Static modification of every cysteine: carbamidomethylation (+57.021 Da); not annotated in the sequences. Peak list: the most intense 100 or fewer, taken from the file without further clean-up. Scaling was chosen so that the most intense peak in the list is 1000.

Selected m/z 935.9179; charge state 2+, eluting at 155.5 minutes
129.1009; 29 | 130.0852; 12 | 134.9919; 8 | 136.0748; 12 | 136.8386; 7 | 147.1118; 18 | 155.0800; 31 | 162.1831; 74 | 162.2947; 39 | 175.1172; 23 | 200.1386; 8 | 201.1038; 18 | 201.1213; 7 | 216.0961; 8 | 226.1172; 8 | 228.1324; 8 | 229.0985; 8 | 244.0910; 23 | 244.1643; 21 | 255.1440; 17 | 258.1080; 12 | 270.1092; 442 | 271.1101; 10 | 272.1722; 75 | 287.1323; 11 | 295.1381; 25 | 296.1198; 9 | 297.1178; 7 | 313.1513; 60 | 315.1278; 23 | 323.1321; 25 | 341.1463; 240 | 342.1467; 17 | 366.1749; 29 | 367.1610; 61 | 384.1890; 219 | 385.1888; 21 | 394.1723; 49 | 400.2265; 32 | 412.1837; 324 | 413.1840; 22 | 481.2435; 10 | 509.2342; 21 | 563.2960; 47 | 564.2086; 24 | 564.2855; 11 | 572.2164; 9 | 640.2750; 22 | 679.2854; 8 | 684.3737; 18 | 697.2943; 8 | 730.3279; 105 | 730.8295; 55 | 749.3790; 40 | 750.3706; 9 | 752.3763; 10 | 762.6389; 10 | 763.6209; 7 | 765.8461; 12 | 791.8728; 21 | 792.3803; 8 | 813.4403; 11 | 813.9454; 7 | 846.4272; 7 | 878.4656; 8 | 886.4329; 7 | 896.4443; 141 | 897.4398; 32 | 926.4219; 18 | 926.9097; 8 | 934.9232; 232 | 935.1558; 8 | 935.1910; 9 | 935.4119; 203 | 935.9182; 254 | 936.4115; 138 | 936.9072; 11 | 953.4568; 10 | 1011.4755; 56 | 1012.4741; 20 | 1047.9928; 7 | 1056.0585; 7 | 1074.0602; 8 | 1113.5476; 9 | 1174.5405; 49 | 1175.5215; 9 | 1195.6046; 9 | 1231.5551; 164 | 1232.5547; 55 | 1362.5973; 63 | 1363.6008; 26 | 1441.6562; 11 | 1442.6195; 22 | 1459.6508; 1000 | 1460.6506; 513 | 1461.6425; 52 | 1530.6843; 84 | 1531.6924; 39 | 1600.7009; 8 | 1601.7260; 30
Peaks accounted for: 1459.6508 y11, 1460.6506 y11+i, 270.1092 b3, 412.1837 b5, 935.9182 p^2, 341.1463 b4, 384.1890 a5, 1231.5551 y9, 896.4443 y6, 936.4115 p^2+i, 730.3279 y11^2, 1530.6843 y12, 272.1722 y2, 1362.5973 y10, 313.1513 a4, 1011.4755 y7, 1232.5547 y9+i, 730.8295 y11^2+i, 1461.6425 y11+2i, 1174.5405 y8, 394.1723 b5-H2O, 563.2960 y4, 749.3790 y5, 1531.6924 y12+i, 400.2265 y3, 897.4398 y6+i, 155.0800 b2, 1601.7260 y13, 1363.6008 y10+i, 323.1321 b4-H2O, 175.1172 y1, 244.0910 internal GDA, 315.1278 internal GDAA, 413.1840 b5+i, 640.2750 b7, 1442.6195 y11-NH3, 385.1888 a5+i, 509.2342 b6, 1012.4741 y7+i, 255.1440 y2-NH3, 342.1467 b4+i, 765.8461 y12^2, 258.1080 internal DAA, 136.0748 Y immonium, 936.9072 p^2+2i, 271.1101 b3+i, 481.2435 a6, 679.2854 b8-H2O, 926.9097 p-H2O^2, 226.1172 internal QP, 697.2943 b8
Best hit: PGDAAPMGYDFWYQPR
Confidence: 99%
Runners-up: none found
Mods: none
Calculated monoisotopic mass: 1869.8145 Da
Precursor mass error: +3.6 ppm
Explained intensity: 81%
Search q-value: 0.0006
Protein: Methanethiol oxidase (Selenbp1, P17563)
Location: 180-195
Organism: Mus musculus
Neutral mass: 1869.821 Da

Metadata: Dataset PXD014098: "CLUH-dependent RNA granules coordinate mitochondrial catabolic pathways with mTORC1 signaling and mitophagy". The sample derives from Mus musculus. Experimental condition: material: primary hepatocytes; genotype: liver-specific Cluh knockout. Digestion was done with trypsin. MS/MS on Q Exactive, fragmentation by HCD.